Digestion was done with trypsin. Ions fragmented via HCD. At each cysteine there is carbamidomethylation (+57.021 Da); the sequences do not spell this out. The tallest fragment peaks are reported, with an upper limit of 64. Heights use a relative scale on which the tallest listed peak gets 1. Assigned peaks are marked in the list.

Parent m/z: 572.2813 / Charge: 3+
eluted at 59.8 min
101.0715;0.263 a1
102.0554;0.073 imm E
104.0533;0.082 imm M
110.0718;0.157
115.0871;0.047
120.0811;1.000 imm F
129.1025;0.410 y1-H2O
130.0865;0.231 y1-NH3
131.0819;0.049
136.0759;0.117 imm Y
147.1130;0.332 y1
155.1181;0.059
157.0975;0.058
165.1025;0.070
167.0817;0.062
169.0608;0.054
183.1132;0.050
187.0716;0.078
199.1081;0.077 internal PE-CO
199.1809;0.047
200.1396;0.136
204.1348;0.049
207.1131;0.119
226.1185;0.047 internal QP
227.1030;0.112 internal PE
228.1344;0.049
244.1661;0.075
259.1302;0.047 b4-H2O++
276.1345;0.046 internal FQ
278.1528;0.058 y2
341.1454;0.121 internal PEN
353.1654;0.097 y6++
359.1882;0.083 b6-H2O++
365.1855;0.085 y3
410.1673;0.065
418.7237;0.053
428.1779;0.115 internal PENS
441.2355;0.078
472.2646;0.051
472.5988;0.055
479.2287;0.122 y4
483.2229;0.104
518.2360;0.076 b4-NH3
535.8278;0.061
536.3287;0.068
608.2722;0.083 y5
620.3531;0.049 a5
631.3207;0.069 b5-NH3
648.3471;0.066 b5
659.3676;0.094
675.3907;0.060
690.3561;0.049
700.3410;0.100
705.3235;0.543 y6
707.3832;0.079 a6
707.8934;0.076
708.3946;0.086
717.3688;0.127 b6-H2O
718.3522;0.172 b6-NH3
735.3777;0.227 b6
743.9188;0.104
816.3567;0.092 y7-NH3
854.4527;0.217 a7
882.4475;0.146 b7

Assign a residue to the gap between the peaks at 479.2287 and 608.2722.
The residue mass of glutamate (E) is 129.0426, which matches the gap of 129.0435.

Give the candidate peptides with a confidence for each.
#1 QYRSLSFQPENSMK 99%

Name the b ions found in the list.
b5, b6 and b7.